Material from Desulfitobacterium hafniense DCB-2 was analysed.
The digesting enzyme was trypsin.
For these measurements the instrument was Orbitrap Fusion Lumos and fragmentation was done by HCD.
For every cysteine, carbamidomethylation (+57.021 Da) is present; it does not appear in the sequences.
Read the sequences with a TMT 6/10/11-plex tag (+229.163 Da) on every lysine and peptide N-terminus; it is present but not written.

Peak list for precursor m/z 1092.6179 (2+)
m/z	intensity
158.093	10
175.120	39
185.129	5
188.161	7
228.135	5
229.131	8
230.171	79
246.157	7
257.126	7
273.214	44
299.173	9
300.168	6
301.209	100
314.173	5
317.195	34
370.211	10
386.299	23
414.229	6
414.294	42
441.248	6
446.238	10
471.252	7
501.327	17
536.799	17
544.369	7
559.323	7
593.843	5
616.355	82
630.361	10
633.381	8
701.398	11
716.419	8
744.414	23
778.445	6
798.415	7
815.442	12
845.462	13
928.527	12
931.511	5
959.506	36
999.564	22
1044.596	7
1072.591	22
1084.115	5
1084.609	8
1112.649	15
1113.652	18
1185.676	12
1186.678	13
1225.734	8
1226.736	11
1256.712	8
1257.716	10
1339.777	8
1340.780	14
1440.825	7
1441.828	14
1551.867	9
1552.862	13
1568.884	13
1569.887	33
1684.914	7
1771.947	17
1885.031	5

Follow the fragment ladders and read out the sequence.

The precursor sits at m/z 1092.6179 with charge 2+, so the neutral mass is 2183.221 Da.

y ions in order from the C-terminus, measured from water plus a proton (19.018):
y1 175.120: +156.102 = R
y2 246.157: +71.037 = A
y3 317.195: +71.038 = A
y4 446.238: +129.043 = E
y5 559.323: +113.085 = L/I
y6 630.361: +71.038 = A
y7 701.398: +71.037 = A
y8 815.442: +114.044 = N
y9 928.527: +113.085 = L/I
y10 999.564: +71.037 = A
y11 1112.649: +113.085 = L/I
y12 1225.734: +113.085 = L/I
y13 1339.777: +114.043 = N
y14 1440.825: +101.048 = T
y15 1568.884: +128.059 = Q
Gap between the last y ion and the whole peptide (MH+): 615.34 = a gap (residues unknown)

With a proton (1.007) as the starting point, the b ladder from the N-terminus reads:
b1 301.209: +300.202 = A with the terminal +229.16
b2 414.294: +113.085 = L/I
b3 501.327: +87.033 = S
b4 616.355: +115.028 = D
b5 744.414: +128.059 = Q
b6 845.462: +101.048 = T
b7 959.506: +114.044 = N
b8 1072.591: +113.085 = L/I
b9 1185.676: +113.085 = L/I
b10 1256.712: +71.036 = A

Result: AISDQTNLLALNAAIEAAR, 2183.211 Da (calculated). These steps cannot tell L from I.

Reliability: 99%
Marked peaks:
b1	301.209
b4	616.355
cleaved tag	230.171
a1	273.214
b2	414.294
y1	175.120
b7	959.506
y3	317.195
b5	744.414
a2	386.299
y10	999.564
b8	1072.591
y11 M+1	1113.652
b3	501.327
y11	1112.649
y15	1568.884
b6	845.462
b9 M+1	1186.678
y15-17 M+1	1552.862
y8	815.442
y9	928.527
b9	1185.676
y12 M+1	1226.736
y7	701.398
int ALNA	370.211
y4	446.238
b10 M+1	1257.716
y1-17	158.093
y6	630.361
y15-17	1551.867
int ALN	299.173
p-17^2 M+1	1084.609
y2-17	229.131
b10	1256.712
y13	1339.777
a5	716.419
y12	1225.734
a8	1044.596
y8-17	798.415
y5	559.323
int NAA	257.126
y14	1440.825
y2	246.157
y3-17	300.168
a7	931.511
int NL	228.135
int AIE	314.173
p-17^2	1084.115
int LA	185.129